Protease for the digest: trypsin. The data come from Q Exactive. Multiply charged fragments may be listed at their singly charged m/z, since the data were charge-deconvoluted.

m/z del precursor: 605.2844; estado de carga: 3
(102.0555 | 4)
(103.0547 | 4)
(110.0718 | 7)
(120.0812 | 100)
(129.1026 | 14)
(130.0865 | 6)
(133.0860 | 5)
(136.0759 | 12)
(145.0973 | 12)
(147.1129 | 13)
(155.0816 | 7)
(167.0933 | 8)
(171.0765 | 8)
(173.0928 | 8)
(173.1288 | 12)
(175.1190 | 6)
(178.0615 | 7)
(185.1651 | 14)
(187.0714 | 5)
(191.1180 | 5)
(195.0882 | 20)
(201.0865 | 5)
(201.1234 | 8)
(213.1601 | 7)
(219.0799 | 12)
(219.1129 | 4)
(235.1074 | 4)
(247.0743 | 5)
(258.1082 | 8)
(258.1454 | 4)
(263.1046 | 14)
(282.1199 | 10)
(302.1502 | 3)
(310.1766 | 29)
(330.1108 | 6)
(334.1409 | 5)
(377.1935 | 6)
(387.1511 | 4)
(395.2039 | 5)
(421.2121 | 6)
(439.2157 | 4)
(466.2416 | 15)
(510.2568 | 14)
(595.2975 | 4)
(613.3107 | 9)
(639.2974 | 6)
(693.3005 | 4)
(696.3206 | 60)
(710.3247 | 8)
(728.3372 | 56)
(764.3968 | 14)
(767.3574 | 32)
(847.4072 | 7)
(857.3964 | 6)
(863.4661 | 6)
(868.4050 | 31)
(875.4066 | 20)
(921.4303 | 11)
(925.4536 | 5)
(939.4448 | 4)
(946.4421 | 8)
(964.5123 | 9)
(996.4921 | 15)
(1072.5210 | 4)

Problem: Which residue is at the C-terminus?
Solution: K = lysine.

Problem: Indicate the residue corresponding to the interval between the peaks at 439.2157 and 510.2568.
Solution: The step is 71.0411; alanine (A) has residue mass 71.0371 and matches it.

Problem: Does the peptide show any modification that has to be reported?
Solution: No, nothing to report.

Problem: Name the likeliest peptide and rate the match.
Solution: GHSIAFDFATAGEAEYK
Estimated probability: 0.99

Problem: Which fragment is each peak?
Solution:
ion	m/z
y1 +K	147.1129
y2 +Y	310.1766
y3 +E	439.2157
y4 +A	510.2568
y5 +E	639.2974
y6 +G	696.3206
y7 +A	767.3574
y8 +T	868.4050
y9 +A	939.4448
y13^2	710.3247
b2 +GH	195.0882
b3 +S	282.1199
b4 +I	395.2039
b5 +A	466.2416
b6 +F	613.3107
b7 +D	728.3372
b8 +F	875.4066
b9 +A	946.4421
y1-H2O	129.1026
y1-NH3	130.0865
y3-H2O	421.2121
y9-H2O	921.4303
b4-H2O	377.1935
b6-H2O	595.2975
b8-H2O	857.3964
a2	167.0933
a8	847.4072
int(AT-CO)	145.0973
int(AT-H2O)	155.0816
int(AT)	173.0928
int(SI-CO)	173.1288
int(GE)	187.0714
int(AF-CO)	191.1180
int(EA)	201.0865
int(SI)	201.1234
int(AF)	219.1129
int(FD-CO)	235.1074
int(AGE)	258.1082
int(FD)	263.1046
int(AFD)	334.1409
int(GEAE)	387.1511
Imm-E	102.0555
Imm-H	110.0718
Imm-F	120.0812
Imm-Y	136.0759

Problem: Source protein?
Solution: Short-chain dehydrogenase, putative (Tb05.30H13.140, Q57VE2), residues 97 to 113.

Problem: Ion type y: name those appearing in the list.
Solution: y1, y2, y3, y4, y5, y6, y7, y8, y9 and y13.

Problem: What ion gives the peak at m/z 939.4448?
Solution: m/z 939.4448, ion y9, the last 9 residues (ATAGEAEYK), charge 1+.